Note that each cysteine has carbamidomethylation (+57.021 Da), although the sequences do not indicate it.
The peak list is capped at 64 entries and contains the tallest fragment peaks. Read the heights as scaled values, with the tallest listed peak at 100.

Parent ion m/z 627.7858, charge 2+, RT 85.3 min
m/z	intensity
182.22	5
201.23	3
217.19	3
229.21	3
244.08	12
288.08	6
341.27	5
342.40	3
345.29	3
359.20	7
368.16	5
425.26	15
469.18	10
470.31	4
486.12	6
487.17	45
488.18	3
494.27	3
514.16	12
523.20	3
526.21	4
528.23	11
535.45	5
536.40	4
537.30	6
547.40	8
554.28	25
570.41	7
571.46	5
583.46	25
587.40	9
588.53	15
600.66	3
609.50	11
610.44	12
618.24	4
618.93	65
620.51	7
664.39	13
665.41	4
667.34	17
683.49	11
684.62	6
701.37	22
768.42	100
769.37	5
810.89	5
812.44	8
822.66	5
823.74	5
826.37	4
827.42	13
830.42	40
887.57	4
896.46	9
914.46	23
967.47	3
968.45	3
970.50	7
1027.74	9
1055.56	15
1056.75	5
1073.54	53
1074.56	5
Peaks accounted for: 182.22 = y_1 +Y, 368.16 = y_2 +W, 425.26 = y_3 +G, 554.28 = y_4 +E, 667.34 = y_5 +L, 768.42 = y_6 +T, 896.46 = y_7 +Q, 967.47 = y_8 +A, 217.19 = b_2 +SE, 288.08 = b_3 +A, 359.20 = b_4 +A, 487.17 = b_5 +Q, 701.37 = b_7 +TL, 830.42 = b_8 +E, 887.57 = b_9 +G, 1073.54 = b_10 +W, 341.27 = b_4-18, 469.18 = b_5-18, 570.41 = b_6-18, 812.44 = b_8-18, 1055.56 = b_10-18, 618.93 = precursor-18^2, 488.18 = b_5 M+1, 769.37 = y_6 M+1, 1056.75 = b_10-18 M+1, 1074.56 = b_10 M+1
Hits: {"SEAAQTLEGWY": "confident"}
Formula: C56H79N13O20
Theoretical neutral mass: 1253.5564 Da
Intensity explained: 63%
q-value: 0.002
Order taken from the database: S1-E2

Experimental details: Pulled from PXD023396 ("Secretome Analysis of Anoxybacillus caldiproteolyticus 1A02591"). The sample material stems from Thermaerobacillus caldiproteolyticus. Sample conditions: strain: 1A02591; material: culture supernatant (secretome); medium: casein medium (0.3% casein, 0.2% yeast extract, artificial seawater, pH 7.5); time: 12 h growth at 55°C; extract: TCA/acetone precipitated proteins, trypsin digest; genome: JAEILW000000000. Peptides were generated by digestion with trypsin. Mass spectrometer LTQ Orbitrap Elite, fragmentation CID. The fragment scans are low resolution (about ±0.5 m/z).